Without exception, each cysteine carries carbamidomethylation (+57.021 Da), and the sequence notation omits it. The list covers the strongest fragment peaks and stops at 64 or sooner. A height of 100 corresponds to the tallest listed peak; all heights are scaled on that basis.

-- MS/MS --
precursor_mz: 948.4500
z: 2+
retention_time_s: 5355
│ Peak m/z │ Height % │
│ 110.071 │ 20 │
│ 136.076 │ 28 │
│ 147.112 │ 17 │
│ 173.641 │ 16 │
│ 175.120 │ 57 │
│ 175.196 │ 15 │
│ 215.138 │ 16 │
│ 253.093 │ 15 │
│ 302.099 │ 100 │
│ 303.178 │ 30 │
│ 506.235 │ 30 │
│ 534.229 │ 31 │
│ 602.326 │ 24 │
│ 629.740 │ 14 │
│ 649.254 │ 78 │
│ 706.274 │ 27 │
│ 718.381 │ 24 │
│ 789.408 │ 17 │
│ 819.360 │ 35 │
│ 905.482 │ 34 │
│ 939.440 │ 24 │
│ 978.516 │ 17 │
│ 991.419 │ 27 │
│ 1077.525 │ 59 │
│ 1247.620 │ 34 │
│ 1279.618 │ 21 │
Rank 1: [Gln->pyro-Glu]-QGLDHDGIGDGVFGLEQR (high, 90%)
Mods: cyclisation to pyroglutamate on the N-terminus | Cleavages seen: 8 of 17 | Species: Arabidopsis thaliana | Measured neutral mass: 1894.885 Da | Residues whose order the peaks leave open: Q1-H5, G9-D10, G11-F13, G14-E16
Identified fragments:
ion	m/z
H immonium	110.07
y1	175.12
internal-DH	253.09
y2	303.18
a5	506.24
b5	534.23
y5	602.33
b6	649.25
b7	706.27
b8	819.36
y8	905.48
p-18(2+)	939.44
b10	991.42
y10	1077.53
y12	1247.62

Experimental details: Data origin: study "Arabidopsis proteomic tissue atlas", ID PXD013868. The biological source of the sample is Arabidopsis thaliana. Sample details: strain: Columbia-0; genotype: wild type. The protease used was trypsin. Note that the data were acquired on Q Exactive HF with HCD fragmentation.